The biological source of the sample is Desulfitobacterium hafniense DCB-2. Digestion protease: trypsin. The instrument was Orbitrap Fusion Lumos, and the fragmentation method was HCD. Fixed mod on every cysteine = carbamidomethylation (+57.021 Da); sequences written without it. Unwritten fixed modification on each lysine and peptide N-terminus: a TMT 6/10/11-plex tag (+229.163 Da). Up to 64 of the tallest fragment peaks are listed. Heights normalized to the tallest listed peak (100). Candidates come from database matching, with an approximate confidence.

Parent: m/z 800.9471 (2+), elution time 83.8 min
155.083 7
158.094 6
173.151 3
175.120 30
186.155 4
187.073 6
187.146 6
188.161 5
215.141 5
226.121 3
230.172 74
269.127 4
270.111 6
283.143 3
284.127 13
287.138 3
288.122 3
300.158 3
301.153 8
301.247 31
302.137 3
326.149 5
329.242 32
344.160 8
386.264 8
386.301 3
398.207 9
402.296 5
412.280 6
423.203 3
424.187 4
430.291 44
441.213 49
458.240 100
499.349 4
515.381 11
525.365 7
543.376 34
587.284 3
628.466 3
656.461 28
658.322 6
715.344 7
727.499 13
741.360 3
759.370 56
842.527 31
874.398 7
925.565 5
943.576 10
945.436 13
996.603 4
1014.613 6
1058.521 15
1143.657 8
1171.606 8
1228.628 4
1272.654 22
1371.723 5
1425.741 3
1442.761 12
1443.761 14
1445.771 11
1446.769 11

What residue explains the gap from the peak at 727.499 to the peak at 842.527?
Subtraction gives 115.028, which matches the residue mass of aspartate (D) (115.027).

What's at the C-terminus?
That is arginine (R).

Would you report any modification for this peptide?
No, none to report.

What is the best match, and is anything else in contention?
1. VTILADTAEPGER | 99%

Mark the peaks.
- 175.120: y_1
- 458.240: y_4
- 587.284: y_5
- 658.322: y_6
- 759.370: y_7
- 874.398: y_8
- 945.436: y_9
- 1058.521: y_10
- 1171.606: y_11
- 1272.654: y_12
- 329.242: b_1
- 430.291: b_2
- 543.376: b_3
- 656.461: b_4
- 727.499: b_5
- 842.527: b_6
- 943.576: b_7
- 1014.613: b_8
- 1143.657: b_9
- 158.094: y_1-NH3
- 287.138: y_2-NH3
- 344.160: y_3-NH3
- 441.213: y_4-NH3
- 741.360: y_7-H2O
- 412.280: b_2-H2O
- 525.365: b_3-H2O
- 925.565: b_7-H2O
- 996.603: b_8-H2O
- 301.247: a_1
- 402.296: a_2
- 515.381: a_3
- 628.466: a_4
- 155.083: int(PG)
- 187.073: int(AD)
- 187.146: int(TI-CO)
- 215.141: int(TI)
- 270.111: int(ADT-H2O)
- 284.127: int(EPG)
- 288.122: int(ADT)
- 300.158: int(LAD)
- 302.137: int(TAE)
- 230.172: tag ion

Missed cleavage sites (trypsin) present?
Zero missed sites.

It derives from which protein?
ATP synthase epsilon chain (atpC, B8FZ33), residues 76 to 88.